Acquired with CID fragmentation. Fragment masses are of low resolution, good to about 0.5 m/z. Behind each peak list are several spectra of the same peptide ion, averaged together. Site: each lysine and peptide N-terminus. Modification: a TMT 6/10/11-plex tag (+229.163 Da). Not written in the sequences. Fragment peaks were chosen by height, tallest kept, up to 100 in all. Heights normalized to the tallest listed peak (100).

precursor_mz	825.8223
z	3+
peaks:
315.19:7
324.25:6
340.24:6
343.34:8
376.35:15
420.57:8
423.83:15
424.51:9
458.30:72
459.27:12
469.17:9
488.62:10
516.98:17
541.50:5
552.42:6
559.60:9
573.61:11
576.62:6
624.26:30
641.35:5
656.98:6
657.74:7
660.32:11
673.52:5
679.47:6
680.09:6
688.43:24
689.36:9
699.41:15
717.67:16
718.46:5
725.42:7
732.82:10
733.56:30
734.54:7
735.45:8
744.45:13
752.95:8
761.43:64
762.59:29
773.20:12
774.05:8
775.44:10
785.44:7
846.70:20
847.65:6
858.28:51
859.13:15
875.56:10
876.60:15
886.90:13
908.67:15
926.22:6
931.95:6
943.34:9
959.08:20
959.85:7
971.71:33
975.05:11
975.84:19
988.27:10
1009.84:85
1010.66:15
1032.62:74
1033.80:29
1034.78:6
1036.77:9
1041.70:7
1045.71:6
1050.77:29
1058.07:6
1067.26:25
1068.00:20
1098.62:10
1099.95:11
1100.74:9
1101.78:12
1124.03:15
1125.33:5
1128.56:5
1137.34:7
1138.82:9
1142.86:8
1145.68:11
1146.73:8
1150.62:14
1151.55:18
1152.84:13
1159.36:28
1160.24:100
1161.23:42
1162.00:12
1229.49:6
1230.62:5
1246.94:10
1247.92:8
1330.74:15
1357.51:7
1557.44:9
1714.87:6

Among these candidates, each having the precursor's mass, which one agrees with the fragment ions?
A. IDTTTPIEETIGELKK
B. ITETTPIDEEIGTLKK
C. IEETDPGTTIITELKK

Result: A, IDTTTPIEETIGELKK. Matches (b and y ions) = 30 for A, 15 for B and 11 for C.

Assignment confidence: 99%
What each peak is: a1 at 315.19 | b1 at 343.34 | y1 at 376.35 | y3²⁺ at 423.83 | b2 at 458.30 | b2 13C at 459.27 | y4²⁺ at 488.62 | y5²⁺ at 516.98 | y6²⁺ at 573.61 | b10-H2O²⁺ at 656.98 | b4 at 660.32 | y14³⁺ at 673.52 | y8-H2O²⁺ at 679.47 | y8²⁺ at 688.43 | y2 at 733.56 | y2 13C at 734.54 | y9²⁺ at 752.95 | b5 at 761.43 | b5 13C at 762.59 | y3 at 846.70 | y3 13C at 847.65 | y11²⁺ at 858.28 | y12²⁺ at 908.67 | y13²⁺ at 959.08 | b7 at 971.71 | y4 at 975.84 | y14²⁺ at 1009.84 | y5 at 1032.62 | y5 13C at 1033.80 | b15-H2O²⁺ at 1041.70 | b15²⁺ at 1050.77 | y15-H2O²⁺ at 1058.07 | y15²⁺ at 1067.26 | y6 at 1145.68 | y6 13C at 1146.73 | b9 at 1229.49 | b9 13C at 1230.62 | y7 at 1246.94 | y7 13C at 1247.92 | b10 at 1330.74